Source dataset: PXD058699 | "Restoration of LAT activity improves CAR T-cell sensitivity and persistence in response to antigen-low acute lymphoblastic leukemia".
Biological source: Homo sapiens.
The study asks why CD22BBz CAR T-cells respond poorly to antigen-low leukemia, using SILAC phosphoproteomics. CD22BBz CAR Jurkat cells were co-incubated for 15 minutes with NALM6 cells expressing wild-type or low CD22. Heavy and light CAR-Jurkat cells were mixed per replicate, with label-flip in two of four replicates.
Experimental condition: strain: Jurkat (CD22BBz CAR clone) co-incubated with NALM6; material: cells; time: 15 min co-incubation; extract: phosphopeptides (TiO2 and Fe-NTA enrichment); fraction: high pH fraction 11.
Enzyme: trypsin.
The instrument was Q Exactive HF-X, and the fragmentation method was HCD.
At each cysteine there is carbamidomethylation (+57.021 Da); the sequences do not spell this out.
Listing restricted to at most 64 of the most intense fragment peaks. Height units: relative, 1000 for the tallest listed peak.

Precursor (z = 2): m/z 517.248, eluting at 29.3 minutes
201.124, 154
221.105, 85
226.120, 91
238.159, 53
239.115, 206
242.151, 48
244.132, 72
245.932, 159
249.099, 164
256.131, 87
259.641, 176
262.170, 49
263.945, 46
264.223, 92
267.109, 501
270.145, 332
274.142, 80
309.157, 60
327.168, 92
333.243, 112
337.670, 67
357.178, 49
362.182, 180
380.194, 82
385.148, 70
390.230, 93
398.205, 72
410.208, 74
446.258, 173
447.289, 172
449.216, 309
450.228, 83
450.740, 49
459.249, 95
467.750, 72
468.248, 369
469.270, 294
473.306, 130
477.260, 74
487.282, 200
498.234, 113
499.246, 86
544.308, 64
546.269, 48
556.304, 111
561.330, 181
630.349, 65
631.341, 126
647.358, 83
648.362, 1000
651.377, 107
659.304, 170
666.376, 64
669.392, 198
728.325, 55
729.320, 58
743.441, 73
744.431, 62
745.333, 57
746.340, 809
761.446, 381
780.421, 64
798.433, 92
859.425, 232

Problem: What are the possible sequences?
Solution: SSLSNNS(ph)LK(+4)
ID confidence: high, 99%

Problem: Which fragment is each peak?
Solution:
- y(2) +LK(+4), 264.223
- y(5) +NNS(ph), 659.304
- y(6) +S, 746.340
- y(7) +L, 859.425
- y(3)-98, 333.243
- y(4)-98, 447.289
- y(5)-98, 561.330
- y(6)-98, 648.362
- y(6)-18, 728.325
- y(6)-17, 729.320
- y(7)-98, 761.446
- b(3)-18, 270.145
- b(4)-18, 357.178

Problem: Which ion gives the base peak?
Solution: The ion at m/z 648.362 is y(6)-98, corresponding to the last 6 residues (SNNSLK), charge 1+ after loss of phosphoric acid.

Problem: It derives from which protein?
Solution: Ankyrin repeat domain-containing protein 50 (ANKRD50, Q9ULJ7), residues 1177 to 1185.

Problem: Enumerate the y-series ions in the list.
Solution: y2, y5, y6 and y7.

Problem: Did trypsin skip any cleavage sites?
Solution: No missed cleavages.